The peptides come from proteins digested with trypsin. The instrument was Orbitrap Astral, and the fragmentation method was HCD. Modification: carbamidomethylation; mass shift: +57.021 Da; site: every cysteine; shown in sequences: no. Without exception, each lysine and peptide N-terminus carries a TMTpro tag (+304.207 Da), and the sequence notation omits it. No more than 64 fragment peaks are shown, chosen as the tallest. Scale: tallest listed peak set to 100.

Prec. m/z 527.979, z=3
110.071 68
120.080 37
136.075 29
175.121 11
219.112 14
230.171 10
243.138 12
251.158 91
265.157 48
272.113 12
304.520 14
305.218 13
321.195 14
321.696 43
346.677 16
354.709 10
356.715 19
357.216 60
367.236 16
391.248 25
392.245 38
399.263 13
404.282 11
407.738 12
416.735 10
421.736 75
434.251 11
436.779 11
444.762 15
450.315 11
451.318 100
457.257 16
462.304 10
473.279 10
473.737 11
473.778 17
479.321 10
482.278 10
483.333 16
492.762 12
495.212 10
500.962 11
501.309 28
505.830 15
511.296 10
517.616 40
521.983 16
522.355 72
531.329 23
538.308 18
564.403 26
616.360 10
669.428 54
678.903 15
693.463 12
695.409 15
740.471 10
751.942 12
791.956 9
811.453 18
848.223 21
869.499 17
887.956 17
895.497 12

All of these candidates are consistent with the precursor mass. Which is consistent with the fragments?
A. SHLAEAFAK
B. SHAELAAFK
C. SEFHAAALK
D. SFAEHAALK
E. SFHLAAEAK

A, which is SHLAEAFAK.

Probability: 0.99
Peak identities:
y1	451.318
y2	522.355
y3	669.428
y5	869.499
b1	392.245
b2 2+	265.157
b3 2+	321.696
b4 2+	357.216
b5 2+	421.736
b6 2+	457.257
b2-H2O	511.296
b4-H2O	695.409
b6-H2O	895.497
a2	501.309
int(AF)	219.112
immonium H	110.071
immonium F	120.080